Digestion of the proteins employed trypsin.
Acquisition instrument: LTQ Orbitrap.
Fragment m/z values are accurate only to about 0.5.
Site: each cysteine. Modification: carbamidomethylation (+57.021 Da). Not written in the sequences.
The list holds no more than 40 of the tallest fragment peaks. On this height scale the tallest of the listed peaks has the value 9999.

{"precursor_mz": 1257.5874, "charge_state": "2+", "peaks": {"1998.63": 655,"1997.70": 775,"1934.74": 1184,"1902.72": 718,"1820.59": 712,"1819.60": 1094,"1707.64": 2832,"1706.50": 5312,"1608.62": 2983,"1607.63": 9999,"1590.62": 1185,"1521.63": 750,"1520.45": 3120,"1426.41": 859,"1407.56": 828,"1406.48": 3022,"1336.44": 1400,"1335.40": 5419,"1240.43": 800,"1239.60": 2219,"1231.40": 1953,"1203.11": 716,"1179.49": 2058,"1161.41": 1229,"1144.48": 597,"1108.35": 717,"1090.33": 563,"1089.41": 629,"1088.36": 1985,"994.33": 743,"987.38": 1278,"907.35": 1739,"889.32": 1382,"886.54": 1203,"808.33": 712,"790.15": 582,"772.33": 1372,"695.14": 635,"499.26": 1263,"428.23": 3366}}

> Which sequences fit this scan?
YTSDIDIVSNASCTTNCLAPLAK (0.99)

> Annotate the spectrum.
428.23 [y4], 499.26 [y5], 695.14 [b6], 772.33 [y7], 790.15 [b7-18], 808.33 [b7], 886.54 [y8], 889.32 [b8-18], 907.35 [b8], 987.38 [y9], 994.33 [b9], 1088.36 [y10], 1089.41 [y10 iso1], 1108.35 [b10], 1161.41 [b11-18], 1179.49 [b11], 1231.40 [y11-17], 1335.40 [y12], 1336.44 [y12 iso1], 1406.48 [y13], 1407.56 [y13 iso1], 1426.41 [b13], 1520.45 [y14], 1521.63 [y14 iso1], 1590.62 [y15-17], 1607.63 [y15], 1608.62 [y15 iso1], 1706.50 [y16], 1707.64 [y16 iso1], 1819.60 [y17], 1820.59 [y17 iso1], 1902.72 [b17], 1934.74 [y18], 1997.70 [b18-18]

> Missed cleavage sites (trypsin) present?
No missed cleavages.